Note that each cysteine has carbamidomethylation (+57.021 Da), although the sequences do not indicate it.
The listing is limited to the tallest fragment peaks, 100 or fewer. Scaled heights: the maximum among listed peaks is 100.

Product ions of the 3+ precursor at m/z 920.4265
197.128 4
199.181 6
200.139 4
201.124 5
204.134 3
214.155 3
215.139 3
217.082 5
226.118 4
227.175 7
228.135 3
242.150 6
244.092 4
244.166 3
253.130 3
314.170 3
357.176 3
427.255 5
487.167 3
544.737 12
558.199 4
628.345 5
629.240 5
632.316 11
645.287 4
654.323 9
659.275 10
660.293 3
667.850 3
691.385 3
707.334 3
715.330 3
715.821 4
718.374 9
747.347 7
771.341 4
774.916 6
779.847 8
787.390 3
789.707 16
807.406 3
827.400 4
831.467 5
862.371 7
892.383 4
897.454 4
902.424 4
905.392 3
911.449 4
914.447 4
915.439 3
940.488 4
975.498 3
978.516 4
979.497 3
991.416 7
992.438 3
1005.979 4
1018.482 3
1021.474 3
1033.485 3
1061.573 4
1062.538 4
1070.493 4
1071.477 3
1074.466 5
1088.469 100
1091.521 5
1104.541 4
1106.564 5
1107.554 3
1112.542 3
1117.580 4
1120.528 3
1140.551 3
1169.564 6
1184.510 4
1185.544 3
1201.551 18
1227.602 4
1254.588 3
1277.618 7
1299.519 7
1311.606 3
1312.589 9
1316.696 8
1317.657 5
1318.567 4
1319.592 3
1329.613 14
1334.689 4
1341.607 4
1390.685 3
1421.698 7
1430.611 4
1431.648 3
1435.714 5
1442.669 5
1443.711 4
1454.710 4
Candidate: APQDKNPYCNEIQIPEDDYFFR (0.90)
Explained intensity: 47%
Bonds covered: 11 of 21
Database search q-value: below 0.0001
Precursor neutral mass: 2758.258 Da
Residues the ladder does not order: A1-N6, P7-Y8, N10-E11, Y19-R22
Peak identities: 214.155 = internal-IQ-CO | 226.118 = internal-PQ | 242.150 = internal-IQ | 244.092 = internal-QD | 357.176 = internal-NEI | 544.737 = y8²⁺ | 632.316 = y4 | 654.323 = b6 | 659.275 = b11²⁺ | 715.821 = b12²⁺ | 747.347 = y5 | 771.341 = b13-NH3²⁺ | 779.847 = b13²⁺ | 827.400 = b14-H2O²⁺ | 862.371 = y6 | 914.447 = b8 | 991.416 = y7 | 1074.466 = b9 | 1088.469 = y8 | 1184.510 = y9-NH3 | 1201.551 = y9 | 1299.519 = b11-H2O | 1311.606 = y10-H2O | 1312.589 = y10-NH3 | 1329.613 = y10 | 1430.611 = b12 | 1442.669 = y11

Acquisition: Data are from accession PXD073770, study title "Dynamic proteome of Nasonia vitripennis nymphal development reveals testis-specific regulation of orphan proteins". Species sampled: Nasonia vitripennis. Proteomic profiling of heads, legs and testes of Nasonia vitripennis males across four successive pupal stages (white, red-eyed white, bicolor, black nymph), with a focus on testis differentiation. Each tissue and stage was sampled as three independent pools of 64 wasps. The proteins were cleaved with trypsin. Spectrometer: Q Exactive HF.